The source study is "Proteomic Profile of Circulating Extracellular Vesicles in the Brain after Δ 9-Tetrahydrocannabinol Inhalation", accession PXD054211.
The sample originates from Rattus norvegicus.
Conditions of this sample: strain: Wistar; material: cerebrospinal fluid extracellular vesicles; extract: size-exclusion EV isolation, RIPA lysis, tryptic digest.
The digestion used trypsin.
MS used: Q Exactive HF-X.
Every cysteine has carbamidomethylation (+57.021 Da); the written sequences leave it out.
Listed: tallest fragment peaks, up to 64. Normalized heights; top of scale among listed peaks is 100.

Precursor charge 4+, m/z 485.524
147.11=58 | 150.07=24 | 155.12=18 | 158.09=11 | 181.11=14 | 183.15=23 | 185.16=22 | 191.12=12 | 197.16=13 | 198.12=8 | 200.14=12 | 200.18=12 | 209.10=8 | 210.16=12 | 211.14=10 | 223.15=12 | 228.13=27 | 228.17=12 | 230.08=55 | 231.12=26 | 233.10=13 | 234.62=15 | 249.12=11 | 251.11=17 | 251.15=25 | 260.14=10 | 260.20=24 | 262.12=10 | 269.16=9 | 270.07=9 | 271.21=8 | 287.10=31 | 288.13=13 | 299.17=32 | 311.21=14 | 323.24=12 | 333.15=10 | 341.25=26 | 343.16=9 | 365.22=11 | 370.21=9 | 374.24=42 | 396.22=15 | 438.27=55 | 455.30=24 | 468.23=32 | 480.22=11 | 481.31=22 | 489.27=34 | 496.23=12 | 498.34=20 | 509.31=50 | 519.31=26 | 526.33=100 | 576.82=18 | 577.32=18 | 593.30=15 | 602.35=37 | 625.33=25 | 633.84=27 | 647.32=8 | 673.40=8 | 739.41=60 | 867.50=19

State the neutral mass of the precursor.
Multiplying (m/z − 1.00728) by 4 gives a neutral mass of 1938.067 Da.

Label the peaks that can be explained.
y1 147.11 | int(IN-CO) 200.14 | a2 200.18 | b2-H2O 210.16 | b2-NH3 211.14 | int(HL-CO) 223.15 | int(IN) 228.13 | b2 228.17 | int(ND) 230.08 | int(HL) 251.15 | y2 260.20 | int(FN) 262.12 | int(NDG) 287.10 | int(INA) 299.17 | b3-H2O 323.24 | int(NAF) 333.15 | b3 341.25 | int(LDN) 343.16 | y6^2 370.21 | y3 374.24 | b4-NH3 438.27 | b4 455.30 | int(HLDN) 480.22 | y4 489.27 | a5 498.34 | b5-NH3 509.31 | y9^2 519.31 | b5 526.33 | y10^2 576.82 | y10^2+i 577.32 | y5 602.35 | y11-NH3^2 625.33 | y11^2 633.84 | b6 673.40 | y6 739.41 | y7 867.50

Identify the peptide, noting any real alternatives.
KVINAFNDGLKHLDNLK [99%]

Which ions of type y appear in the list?
y1, y2, y3, y4, y5, y6, y7, y9, y10 and y11.

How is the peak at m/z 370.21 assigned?
That's y6^2 at m/z 370.21, in other words the last 6 residues (HLDNLK), charge 2+.